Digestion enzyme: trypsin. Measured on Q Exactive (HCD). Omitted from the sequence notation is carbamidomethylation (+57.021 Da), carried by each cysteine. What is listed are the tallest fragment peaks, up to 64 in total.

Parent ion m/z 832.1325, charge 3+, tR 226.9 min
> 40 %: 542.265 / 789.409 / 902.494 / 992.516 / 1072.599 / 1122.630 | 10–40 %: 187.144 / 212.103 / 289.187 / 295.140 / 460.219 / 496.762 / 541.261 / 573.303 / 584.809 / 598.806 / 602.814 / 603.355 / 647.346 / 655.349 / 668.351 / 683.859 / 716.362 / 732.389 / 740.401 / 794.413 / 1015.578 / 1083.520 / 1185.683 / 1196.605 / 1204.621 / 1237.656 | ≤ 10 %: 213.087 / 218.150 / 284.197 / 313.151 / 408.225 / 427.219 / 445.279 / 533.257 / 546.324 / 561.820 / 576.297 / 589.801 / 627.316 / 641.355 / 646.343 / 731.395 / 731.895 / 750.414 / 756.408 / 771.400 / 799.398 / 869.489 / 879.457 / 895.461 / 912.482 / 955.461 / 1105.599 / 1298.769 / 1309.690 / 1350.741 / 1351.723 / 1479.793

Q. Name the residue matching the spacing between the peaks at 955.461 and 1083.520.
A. The match is glutamine (Q): gap 128.059, residue mass 128.059.

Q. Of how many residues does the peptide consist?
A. Number of residues: 25.

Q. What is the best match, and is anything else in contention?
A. LGHNFVGTEQILLGLIGEGTGVAAK
Confidence in the match: 99%
Competing matches: none found

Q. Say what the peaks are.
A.
218.150	y(2)
289.187	y(3)
445.279	y(5)
546.324	y(6)
732.389	y(8)
789.409	y(9)
902.494	y(10)
1015.578	y(11)
1072.599	y(12)
1185.683	y(13)
1298.769	y(14)
668.351	b(6)
955.461	b(9)
1083.520	b(10)
542.265	b(10)^2+
1196.605	b(11)
598.806	b(11)^2+
1309.690	b(12)
655.349	b(12)^2+
1479.793	b(14)
740.401	b(14)^2+
771.400	y(9)-H2O
533.257	b(10)-H2O^2+
589.801	b(11)-H2O^2+
646.343	b(12)-H2O^2+
731.395	b(14)-H2O^2+
731.895	b(14)-NH3^2+
284.197	int. LLG

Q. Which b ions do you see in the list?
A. b6, b9, b10, b11, b12 and b14.

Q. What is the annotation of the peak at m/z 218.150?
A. m/z 218.150 is assigned as y(2), that is, the last 2 residues (AK), charge 1+.

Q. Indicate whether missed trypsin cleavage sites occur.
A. No.